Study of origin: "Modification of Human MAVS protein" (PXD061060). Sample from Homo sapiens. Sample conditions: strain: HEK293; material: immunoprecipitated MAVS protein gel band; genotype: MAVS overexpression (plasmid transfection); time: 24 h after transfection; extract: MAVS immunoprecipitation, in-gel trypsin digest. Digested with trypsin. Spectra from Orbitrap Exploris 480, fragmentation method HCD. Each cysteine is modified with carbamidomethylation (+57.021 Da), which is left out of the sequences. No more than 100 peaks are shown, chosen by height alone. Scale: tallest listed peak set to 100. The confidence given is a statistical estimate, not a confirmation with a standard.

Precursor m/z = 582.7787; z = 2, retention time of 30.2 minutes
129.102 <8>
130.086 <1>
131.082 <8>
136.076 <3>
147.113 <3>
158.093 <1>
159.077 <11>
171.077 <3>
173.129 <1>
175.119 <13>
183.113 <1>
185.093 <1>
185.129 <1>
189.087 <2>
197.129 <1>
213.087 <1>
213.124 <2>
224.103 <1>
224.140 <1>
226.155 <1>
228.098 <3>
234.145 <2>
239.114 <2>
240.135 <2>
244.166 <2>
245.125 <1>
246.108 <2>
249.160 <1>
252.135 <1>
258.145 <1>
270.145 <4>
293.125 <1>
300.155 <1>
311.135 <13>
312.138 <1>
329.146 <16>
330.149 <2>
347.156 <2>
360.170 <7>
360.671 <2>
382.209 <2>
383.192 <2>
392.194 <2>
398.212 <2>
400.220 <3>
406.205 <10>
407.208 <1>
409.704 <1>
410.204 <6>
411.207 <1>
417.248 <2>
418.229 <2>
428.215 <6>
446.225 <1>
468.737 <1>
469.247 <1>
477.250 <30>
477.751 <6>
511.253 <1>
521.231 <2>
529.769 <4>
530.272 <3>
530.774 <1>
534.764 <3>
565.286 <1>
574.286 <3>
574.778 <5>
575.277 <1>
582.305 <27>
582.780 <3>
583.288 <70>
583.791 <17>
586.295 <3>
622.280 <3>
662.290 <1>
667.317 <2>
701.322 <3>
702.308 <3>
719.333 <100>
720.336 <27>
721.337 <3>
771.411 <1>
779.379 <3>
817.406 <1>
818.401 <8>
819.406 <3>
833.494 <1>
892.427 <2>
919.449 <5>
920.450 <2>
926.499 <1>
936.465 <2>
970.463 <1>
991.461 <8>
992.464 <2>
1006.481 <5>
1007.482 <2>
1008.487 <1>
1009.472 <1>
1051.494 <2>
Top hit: SASTVPTDGSSR - 99%
Modifications: none; Elemental formula: C45H77N15O21; Precursor mass error: +0.9 ppm; Cleavages seen: 8 of 11; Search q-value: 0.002; From protein: Mitochondrial antiviral-signaling protein (MAVS, Q7Z434); Protein's organism: Homo sapiens; Measured neutral mass: 1163.543 Da; Termini: one end was not made by the enzyme
What each peak is:
  175.119 y1 +R
  406.205 y4 +GSS
  521.231 y5 +D
  622.280 y6 +T
  719.333 y7 +P
  360.170 y7^2+
  818.401 y8 +V
  409.704 y8^2+
  919.449 y9 +T
  1006.481 y10 +S
  159.077 b2 +SA
  246.108 b3 +S
  347.156 b4 +T
  446.225 b5 +V
  158.093 y1-NH3
  245.125 y2-NH3
  701.322 y7-H2O
  702.308 y7-NH3
  228.098 b3-H2O
  329.146 b4-H2O
  428.215 b5-H2O
  131.082 a2
  418.229 a5
  582.780 prec^2+
  171.077 internal ST-H2O
  189.087 internal ST
  197.129 internal VP
  330.149 b4-H2O iso1
  360.671 y7^2+ iso1
  407.208 y4 iso1
  720.336 y7 iso1
  721.337 y7 iso2
  819.406 y8 iso1
  920.450 y9 iso1
  1007.482 y10 iso1
  1008.487 y10 iso2